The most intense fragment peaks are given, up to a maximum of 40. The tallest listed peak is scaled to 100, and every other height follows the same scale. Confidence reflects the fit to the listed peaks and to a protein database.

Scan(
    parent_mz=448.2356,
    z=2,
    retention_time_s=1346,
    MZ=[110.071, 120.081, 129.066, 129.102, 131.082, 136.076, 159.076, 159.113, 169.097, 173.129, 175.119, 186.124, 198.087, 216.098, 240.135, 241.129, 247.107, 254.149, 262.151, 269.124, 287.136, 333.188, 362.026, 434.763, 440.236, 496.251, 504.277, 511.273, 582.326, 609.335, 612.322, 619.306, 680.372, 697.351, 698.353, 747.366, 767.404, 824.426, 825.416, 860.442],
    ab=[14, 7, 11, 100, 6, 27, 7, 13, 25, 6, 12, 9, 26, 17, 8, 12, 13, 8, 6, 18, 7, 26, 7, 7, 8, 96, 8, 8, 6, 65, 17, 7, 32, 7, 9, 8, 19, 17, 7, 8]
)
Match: AGSALYASR
Probability: 0.99
Mods: none | Elemental formula: C38H62N12O13 | Precursor error: +0.8 ppm | Share of listed intensity explained: 55% | Backbone bonds with an ion: 8 of 8 | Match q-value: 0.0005 | Order not fixed by the main ion series: none
Peak assignments: y1 175.119; y2 262.151; y3 333.188; y4 496.251; y5 609.335; y6 680.372; y7 767.404; y8 824.426; b2 129.066; b3 216.098; b4 287.136; b3-H2O 198.087; b4-H2O 269.124; int(SA-CO) 131.082; int(SA) 159.076; imm(Y) 136.076

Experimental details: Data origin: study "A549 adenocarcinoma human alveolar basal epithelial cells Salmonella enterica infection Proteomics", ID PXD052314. Species in the dataset: Escherichia coli and Homo sapiens. The sample: strain: A549; material: cells. Prep note: protease digestion skipped. Mass spectrometer Orbitrap Exploris 480, fragmentation HCD.